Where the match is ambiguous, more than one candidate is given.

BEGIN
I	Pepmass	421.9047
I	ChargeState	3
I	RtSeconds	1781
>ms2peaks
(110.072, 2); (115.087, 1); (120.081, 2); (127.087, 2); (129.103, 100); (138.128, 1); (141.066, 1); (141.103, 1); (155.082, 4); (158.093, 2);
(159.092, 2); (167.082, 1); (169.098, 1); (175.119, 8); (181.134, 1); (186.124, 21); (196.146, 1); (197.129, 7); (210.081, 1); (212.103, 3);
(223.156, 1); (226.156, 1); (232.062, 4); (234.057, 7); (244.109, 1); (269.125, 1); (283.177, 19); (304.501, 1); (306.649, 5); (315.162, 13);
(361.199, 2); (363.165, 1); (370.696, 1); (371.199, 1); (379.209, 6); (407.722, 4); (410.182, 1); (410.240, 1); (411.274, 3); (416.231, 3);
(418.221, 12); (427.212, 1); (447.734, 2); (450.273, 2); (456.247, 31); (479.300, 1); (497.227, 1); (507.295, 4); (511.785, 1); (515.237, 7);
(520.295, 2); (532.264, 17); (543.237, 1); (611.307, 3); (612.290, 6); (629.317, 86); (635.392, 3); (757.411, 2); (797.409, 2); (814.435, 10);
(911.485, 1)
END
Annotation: 175.119 (y1 +R), 361.199 (y2 +W), 418.221 (y3 +G), 532.264 (y4 +N), 629.317 (y5 +P), 315.162 (y5²⁺), 757.411 (y6 +K), 379.209 (y6²⁺), 814.435 (y7 +G), 407.722 (y7²⁺), 911.485 (y8 +P), 456.247 (y8²⁺), 304.501 (y8³⁺), 520.295 (y9²⁺ +K), 450.273 (b4), 507.295 (b5 +G), 635.392 (b6 +K), 158.093 (y1-NH3), 515.237 (y4-NH3), 612.290 (y5-NH3), 306.649 (y5-NH3²⁺), 370.696 (y6-NH3²⁺), 797.409 (y7-NH3), 447.734 (y8-NH3²⁺), 511.785 (y9-NH3²⁺), 197.129 (a2), 479.300 (a5), 416.231 (prec-NH3³⁺), 127.087 (int. PG-CO), 155.082 (int. PG), 186.124 (int. GK), 212.103 (int. PN), 226.156 (int. KP), 244.109 (int. GW), 269.125 (int. PNG), 283.177 (int. KPG), 411.274 (int. KPGK), 159.092 (immonium W)
Call: (pyro)-QLKPGKPNGWR
Confidence in the match: 99%
Runners-up: none found
PTMs: cyclisation to pyroglutamate on the N-terminus
Monoisotopic mass: 1262.6884 Da
Bonds covered: 9 of 10
Protein match: ADP-ribosylhydrolase ARH1 (ADPRH, P54922)
Order not fixed by the main ion series: Q1-L2

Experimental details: The sample analysed here came from Homo sapiens. The fragments were produced by HCD.